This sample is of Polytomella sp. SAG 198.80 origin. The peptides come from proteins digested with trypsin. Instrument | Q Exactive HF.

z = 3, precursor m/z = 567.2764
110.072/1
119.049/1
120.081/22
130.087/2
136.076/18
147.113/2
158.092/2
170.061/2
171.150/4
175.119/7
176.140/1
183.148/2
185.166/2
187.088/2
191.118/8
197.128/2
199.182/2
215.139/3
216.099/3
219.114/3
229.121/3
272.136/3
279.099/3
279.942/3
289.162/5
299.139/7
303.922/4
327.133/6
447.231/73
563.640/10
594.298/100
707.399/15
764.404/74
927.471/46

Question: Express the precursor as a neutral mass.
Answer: (m/z − 1.00728) × 3 = 1698.807 Da.

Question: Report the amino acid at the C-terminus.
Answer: Arginine, written R.

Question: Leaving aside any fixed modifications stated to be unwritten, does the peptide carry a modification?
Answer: Negative.

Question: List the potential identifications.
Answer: AFLDYYYGLFGTNR (confidence 0.99)

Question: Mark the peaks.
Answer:
immonium F: 120.081
immonium Y: 136.076
y1-NH3: 158.092
y1: 175.119
a2: 191.118
int TN: 216.099
b2: 219.114
int LD: 229.121
y2-NH3: 272.136
int DY: 279.099
y2: 289.162
int YY-CO: 299.139
int YY: 327.133
b4: 447.231
y5: 594.298
y7: 764.404
y8: 927.471

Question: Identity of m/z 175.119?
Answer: The m/z 175.119 peak is y1, meaning the last residue (R), charge 1+.

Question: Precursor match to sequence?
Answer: We calculate m/z 567.2753, so the error is +1.9 ppm.

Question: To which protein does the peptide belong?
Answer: NTF2-related export protein (PPAR00522_LOCUS16793, A0A7S0V9N3, Polytomella parva), residues 19 to 32.